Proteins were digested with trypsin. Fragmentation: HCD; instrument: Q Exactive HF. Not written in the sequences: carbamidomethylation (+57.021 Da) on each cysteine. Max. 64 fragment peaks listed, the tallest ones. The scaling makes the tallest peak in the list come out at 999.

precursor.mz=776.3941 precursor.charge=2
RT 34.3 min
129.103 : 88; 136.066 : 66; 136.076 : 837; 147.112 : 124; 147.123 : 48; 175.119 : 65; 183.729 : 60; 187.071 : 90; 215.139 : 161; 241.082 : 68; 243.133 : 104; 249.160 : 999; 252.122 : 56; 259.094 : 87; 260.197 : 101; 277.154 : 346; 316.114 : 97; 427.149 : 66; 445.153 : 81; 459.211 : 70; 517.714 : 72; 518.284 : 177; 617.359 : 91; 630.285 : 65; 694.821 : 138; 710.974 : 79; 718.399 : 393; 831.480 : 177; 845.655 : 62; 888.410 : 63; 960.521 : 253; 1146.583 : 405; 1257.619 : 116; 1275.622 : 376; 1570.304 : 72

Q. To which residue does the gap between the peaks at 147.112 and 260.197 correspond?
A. The peaks are 113.085 apart, matching leucine or isoleucine (L/I) with residue mass 113.084.

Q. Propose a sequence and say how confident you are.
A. YLEGEEITVEELK (0.99)

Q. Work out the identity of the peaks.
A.
129.103 → y1-H2O
136.076 → imm Y
147.112 → y1
187.071 → internal EG
215.139 → internal IT
241.082 → internal EE-H2O
243.133 → internal LE
249.160 → a2
259.094 → internal EE
260.197 → y2
277.154 → b2
316.114 → internal EGE
445.153 → internal EGEE
459.211 → internal TVEE
518.284 → y4
617.359 → y5
718.399 → y6
831.480 → y7
960.521 → y8
1146.583 → y10
1257.619 → y11-H2O
1275.622 → y11

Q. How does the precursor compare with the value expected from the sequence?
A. Using the theoretical m/z of 776.3931, one obtains an error of +1.3 ppm.